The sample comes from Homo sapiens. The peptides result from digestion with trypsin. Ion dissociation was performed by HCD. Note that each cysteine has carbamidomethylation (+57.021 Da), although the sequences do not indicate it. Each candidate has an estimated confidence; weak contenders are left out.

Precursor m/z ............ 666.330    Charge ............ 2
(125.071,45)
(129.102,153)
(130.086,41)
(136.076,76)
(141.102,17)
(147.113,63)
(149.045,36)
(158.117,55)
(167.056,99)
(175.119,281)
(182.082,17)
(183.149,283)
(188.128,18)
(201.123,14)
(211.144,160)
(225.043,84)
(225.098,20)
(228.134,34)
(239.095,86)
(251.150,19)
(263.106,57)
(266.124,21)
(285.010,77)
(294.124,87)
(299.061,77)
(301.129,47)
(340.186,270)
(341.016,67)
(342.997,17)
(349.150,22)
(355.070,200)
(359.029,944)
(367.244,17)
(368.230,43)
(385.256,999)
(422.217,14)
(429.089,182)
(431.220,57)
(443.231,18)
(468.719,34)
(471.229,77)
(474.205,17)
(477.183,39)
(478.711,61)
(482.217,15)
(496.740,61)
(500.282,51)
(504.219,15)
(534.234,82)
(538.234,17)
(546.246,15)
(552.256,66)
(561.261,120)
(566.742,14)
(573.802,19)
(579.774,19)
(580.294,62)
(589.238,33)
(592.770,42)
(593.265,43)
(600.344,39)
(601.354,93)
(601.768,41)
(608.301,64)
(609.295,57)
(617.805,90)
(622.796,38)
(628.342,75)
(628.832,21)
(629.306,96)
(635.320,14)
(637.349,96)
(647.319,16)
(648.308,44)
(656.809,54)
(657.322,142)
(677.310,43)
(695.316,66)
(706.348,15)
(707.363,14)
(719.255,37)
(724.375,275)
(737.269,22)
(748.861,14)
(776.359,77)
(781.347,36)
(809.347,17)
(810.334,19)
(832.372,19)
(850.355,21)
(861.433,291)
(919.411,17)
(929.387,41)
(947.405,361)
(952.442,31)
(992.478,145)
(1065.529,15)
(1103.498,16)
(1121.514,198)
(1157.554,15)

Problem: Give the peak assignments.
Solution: 175.119 -> y1, 385.256 -> y3, 500.282 -> y4, 724.375 -> y6, 861.433 -> y7, 431.220 -> y7^2, 992.478 -> y8, 496.740 -> y8^2, 1121.514 -> y9, 561.261 -> y9^2, 617.805 -> y10^2, 211.144 -> b2, 340.186 -> b3, 471.229 -> b4, 695.316 -> b6, 832.372 -> b7, 947.405 -> b8, 474.205 -> b8^2, 367.244 -> y3-H2O, 368.230 -> y3-NH3, 422.217 -> y7-H2O^2, 1103.498 -> y9-H2O, 552.256 -> y9-H2O^2, 609.295 -> y10-NH3^2, 677.310 -> b6-H2O, 929.387 -> b8-H2O, 183.149 -> a2, 443.231 -> a4, 919.411 -> a8, 657.322 -> precursor-H2O^2, 225.098 -> int HS, 477.183 -> int HSHD

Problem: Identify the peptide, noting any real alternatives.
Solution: PIEMHSHDPLR
Chance of being right: 0.99

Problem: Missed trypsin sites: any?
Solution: No, none.

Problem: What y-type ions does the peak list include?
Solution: y1, y3, y4, y6, y7, y8, y9 and y10.